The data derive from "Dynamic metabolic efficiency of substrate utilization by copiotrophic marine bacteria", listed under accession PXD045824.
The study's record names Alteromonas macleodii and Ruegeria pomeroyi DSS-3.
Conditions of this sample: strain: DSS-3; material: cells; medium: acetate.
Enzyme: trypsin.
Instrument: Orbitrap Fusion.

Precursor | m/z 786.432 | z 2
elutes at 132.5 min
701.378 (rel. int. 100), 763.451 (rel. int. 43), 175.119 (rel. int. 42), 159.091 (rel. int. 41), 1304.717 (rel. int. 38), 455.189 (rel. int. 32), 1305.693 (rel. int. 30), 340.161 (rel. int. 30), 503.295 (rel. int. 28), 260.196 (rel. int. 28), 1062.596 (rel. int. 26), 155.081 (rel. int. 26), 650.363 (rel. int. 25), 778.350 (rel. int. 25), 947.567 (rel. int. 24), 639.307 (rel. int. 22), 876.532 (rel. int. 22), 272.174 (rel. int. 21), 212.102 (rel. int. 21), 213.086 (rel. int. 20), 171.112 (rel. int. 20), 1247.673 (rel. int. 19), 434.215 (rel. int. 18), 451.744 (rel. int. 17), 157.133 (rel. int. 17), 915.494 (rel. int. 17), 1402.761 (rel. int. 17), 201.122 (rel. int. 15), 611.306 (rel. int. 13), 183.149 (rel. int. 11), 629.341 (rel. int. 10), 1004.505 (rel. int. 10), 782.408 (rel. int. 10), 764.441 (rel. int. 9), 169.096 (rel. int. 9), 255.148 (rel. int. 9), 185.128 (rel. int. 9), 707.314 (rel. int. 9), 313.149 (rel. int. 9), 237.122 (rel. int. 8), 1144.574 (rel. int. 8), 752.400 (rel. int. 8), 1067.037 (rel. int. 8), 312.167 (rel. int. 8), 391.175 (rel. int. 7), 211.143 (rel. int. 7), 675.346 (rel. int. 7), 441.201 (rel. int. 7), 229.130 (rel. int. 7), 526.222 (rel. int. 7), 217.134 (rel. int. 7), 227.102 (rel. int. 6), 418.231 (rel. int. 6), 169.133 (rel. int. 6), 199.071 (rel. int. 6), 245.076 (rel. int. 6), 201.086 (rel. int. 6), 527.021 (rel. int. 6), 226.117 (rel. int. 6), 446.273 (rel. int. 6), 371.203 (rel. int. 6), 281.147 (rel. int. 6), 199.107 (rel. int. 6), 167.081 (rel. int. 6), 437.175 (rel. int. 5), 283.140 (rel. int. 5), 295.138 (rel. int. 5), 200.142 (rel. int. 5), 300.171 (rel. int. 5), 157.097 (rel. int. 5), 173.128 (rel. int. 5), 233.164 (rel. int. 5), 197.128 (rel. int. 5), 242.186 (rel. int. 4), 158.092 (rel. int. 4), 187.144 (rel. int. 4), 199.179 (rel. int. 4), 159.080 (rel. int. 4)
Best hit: AVPGGQDALLFGWLK [99%]
PTMs: none
Chemical formula: C75H114N18O19
Share of listed intensity explained: 43%
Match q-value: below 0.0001
Source protein: Hydroxydechloroatrazine ethylaminohydrolase, putative (SPO2957, Q5LP91)
Organism: Ruegeria pomeroyi
Measured neutral mass: 1570.849 Da
Ions assigned: y2 = 260.196; y3 = 446.273; y4 = 503.295; y5 = 650.363; y6 = 763.451; y7 = 876.532; y8 = 947.567; y9 = 1062.596; y11 = 1247.673; y13 2+ = 701.378; b2 = 171.112; y2-H2O = 242.186; int PGG = 212.102; int PGGQ = 340.161; int FGW = 391.175; int PGGQD = 455.189; int PGGQDA = 526.222; imm(W) = 159.091